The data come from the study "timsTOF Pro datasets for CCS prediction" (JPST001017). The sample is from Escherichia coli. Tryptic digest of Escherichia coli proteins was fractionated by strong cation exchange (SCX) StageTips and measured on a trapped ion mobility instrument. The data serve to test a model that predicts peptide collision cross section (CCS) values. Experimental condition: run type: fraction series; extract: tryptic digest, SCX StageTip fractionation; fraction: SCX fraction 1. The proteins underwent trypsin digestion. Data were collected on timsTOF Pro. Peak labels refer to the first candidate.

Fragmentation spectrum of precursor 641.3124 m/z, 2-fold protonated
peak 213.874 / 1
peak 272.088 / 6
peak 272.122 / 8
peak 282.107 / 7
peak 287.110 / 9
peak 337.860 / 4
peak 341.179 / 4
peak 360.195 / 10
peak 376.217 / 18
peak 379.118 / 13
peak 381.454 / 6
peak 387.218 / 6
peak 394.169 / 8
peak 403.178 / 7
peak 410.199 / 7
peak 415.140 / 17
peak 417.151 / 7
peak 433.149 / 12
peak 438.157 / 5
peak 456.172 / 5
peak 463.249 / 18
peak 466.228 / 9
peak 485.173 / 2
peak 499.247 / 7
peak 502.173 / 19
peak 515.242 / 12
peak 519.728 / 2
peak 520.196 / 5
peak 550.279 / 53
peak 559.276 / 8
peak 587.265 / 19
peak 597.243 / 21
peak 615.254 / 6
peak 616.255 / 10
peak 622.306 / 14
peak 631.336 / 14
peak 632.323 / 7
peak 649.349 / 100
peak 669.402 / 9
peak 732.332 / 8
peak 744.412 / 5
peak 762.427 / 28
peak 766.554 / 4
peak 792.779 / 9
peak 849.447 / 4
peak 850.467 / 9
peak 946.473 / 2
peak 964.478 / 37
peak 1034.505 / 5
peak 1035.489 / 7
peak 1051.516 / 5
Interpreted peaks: {"376.217": "y3+", "463.249": "y4+", "550.279": "y5+", "649.349": "y6+", "762.427": "y7+", "849.447": "y8+", "964.478": "y9+", "1051.516": "y10+", "433.149": "b4+", "520.196": "b5+", "732.332": "b7+", "631.336": "y6-H2O+", "632.323": "y6-NH3+", "744.412": "y7-H2O+", "946.473": "y9-H2O+", "1034.505": "y10-NH3+", "415.140": "b4-H2O+", "502.173": "b5-H2O+", "615.254": "b6-H2O+", "387.218": "int SIVS", "403.178": "int SDSI"}
Sequence: (ac)-STSDSIVSSQTK
Confidence in the match: near certain, 99%
Modified residues: acetylation on the N-terminus | Chemical formula: C51H88N14O24 | Calculated mass: 1280.6096 Da | Precursor error: +0.5 ppm | Explained intensity: 61% | Bonds covered: 8 of 11 | Protein: Threonine/serine transporter TdcC (tdcC, P0AAD9) | Position in protein: 2-13 | Observed mass: 1280.610 Da | Stretches of unproven order: S1-T2, Q10-K12